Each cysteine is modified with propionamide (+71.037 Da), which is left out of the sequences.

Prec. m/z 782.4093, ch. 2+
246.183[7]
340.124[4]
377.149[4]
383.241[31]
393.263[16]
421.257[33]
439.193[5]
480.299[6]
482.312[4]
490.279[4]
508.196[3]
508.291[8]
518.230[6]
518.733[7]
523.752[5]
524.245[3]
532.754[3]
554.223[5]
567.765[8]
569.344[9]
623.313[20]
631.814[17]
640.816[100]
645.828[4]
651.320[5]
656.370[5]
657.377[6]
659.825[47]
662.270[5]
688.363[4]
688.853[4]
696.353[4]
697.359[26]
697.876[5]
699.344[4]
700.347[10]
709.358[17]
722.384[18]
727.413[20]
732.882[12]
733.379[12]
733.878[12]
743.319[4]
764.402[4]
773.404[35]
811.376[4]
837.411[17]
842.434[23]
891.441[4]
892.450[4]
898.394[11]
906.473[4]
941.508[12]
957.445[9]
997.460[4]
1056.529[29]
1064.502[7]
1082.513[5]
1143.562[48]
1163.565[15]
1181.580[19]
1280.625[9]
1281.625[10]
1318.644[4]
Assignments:
y2 +VK 246.183
y3 +H 383.241
y4 +V 482.312
y5 +S 569.344
y6 +S 656.370
y7 +A 727.413
y8 +D 842.434
y9 +V 941.508
y10 +D 1056.529
y11 +S 1143.562
y12 +H 1280.625
y12^2 640.816
y13^2 +I 697.359
y14^2 +A 732.882
b4 421.257
b5 +S 508.291
b6 +D 623.313
b7 +V 722.384
b8 +D 837.411
b11 +ASS 1082.513
b12 +V 1181.580
b13 +H 1318.644
b13^2 659.825
b14^2 +V 709.358
y12-H2O^2 631.814
y13-NH3^2 688.853
b5-H2O 490.279
b11-H2O 1064.502
b11-H2O^2 532.754
b12-H2O 1163.565
b14-H2O^2 700.347
a4 393.263
p-H2O^2 773.404
internal-HSD 340.124
internal-HSDV 439.193
y14^2+i 733.379
y14^2+2i 733.878
y12+i 1281.625
Best candidate: VAIHSDVDASSVHVK (99%)
Modified residues: none
Molecular formula: C67H110N20O23
Theoretical neutral mass: 1562.8053 Da
Specificity: one end was not made by the enzyme
Residues the ladder does not order: none

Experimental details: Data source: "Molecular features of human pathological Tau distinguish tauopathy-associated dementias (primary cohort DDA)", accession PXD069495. The sample was prepared from Homo sapiens. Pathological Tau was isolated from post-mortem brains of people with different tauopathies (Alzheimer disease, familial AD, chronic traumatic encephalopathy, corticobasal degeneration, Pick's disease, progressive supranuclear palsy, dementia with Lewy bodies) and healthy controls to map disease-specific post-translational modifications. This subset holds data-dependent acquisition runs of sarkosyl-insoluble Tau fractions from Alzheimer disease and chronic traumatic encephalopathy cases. Sample conditions: material: cerebral cortex; clinical group: chronic traumatic encephalopathy; extract: sarkosyl-insoluble fraction. Proteins were proteolysed with trypsin. These spectra were measured on timsTOF Pro.